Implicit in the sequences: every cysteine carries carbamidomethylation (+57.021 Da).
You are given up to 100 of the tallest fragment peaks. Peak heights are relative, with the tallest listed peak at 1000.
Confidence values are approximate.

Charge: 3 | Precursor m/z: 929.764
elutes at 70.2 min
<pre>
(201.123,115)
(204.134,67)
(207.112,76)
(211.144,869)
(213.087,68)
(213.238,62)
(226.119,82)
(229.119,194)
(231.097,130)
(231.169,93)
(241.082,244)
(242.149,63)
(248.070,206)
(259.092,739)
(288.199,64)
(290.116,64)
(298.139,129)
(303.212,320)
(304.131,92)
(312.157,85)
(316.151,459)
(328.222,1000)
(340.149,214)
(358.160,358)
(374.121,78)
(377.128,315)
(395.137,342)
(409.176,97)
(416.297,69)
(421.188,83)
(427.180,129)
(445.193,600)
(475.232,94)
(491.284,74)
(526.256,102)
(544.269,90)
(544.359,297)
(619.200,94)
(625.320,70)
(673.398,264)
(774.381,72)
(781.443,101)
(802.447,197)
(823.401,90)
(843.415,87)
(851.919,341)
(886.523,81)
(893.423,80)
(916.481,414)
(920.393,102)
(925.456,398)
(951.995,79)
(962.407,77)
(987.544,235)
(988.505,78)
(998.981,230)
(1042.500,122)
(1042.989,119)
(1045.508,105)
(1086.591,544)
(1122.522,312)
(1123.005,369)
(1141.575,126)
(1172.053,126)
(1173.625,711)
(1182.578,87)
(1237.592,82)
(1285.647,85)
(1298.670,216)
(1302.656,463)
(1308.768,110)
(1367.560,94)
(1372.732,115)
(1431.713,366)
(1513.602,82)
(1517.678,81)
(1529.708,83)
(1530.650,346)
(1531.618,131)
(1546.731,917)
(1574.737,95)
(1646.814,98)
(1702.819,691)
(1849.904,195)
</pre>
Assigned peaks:
303.212  y2
416.297  y3
544.359  y4
673.398  y5
802.447  y6
916.481  y7
1086.591  y9
1173.625  y10
1302.656  y11
1431.713  y12
1546.731  y13
823.401  y14^2+
1702.819  y15
851.919  y15^2+
1849.904  y16
925.456  y16^2+
998.981  y17^2+
1042.500  y18^2+
1122.522  y19^2+
1172.053  y20^2+
316.151  b3
445.193  b4
544.269  b5
1285.647  y11-17
1529.708  y13-17
843.415  y15-17^2+
298.139  b3-18
427.180  b4-18
526.256  b5-18
920.393  b8-18
201.123  VE-28 internal
229.119  VE internal
231.097  EE-28 internal
241.082  EE-18 internal
242.149  QI internal
248.070  CS internal
259.092  EE internal
340.149  VEE-18 internal
358.160  VEE internal
374.121  DEE internal
377.128  CSF-18 internal
395.137  CSF internal
Possible peptides: {"SVEEVCSFFGVDEESGLNEEQIRK": "99%"}
Mods: only the fixed ones; Formula: C118H183N31O45S; Theoretical neutral mass: 2786.2705 Da; Explained intensity: 66%; Backbone bonds with an ion: 19 of 23; Protein match: Cation-transporting P-type ATPase N-terminal domain-containing protein (DPMN_011763, A0A9D4S0C4); Protein positions: 8-31; Organism: Dreissena polymorpha; Stretches of unproven order: S1-E3, G16-L17, R23-K24

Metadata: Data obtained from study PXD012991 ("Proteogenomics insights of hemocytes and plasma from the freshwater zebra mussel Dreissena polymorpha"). The origin of the sample is Dreissena polymorpha. Protein cleavage by trypsin. Source instrument: Q Exactive.